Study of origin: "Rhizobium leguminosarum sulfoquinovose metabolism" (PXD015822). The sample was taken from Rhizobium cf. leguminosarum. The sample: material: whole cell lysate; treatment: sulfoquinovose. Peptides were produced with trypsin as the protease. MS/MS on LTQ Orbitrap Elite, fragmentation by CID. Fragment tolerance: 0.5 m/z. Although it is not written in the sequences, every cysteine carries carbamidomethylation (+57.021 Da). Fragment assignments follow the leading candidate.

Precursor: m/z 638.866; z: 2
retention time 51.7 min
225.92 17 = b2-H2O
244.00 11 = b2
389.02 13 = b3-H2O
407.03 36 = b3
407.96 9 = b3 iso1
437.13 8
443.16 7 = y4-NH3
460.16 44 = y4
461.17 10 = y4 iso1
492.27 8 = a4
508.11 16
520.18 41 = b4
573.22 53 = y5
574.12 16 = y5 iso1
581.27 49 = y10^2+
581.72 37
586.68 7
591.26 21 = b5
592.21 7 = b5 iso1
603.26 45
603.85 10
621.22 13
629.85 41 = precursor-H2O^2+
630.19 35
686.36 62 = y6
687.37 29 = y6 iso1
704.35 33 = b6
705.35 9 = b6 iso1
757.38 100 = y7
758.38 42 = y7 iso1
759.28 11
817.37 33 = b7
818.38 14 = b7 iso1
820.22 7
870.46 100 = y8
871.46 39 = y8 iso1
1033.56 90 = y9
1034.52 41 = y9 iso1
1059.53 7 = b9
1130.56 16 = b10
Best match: DKYLALLNQAK
Assignment confidence: very strong
Close rivals: none found
Explained intensity: 84%
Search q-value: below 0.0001
Observed mass: 1275.717 Da
Order not fixed by the main ion series: N8-Q9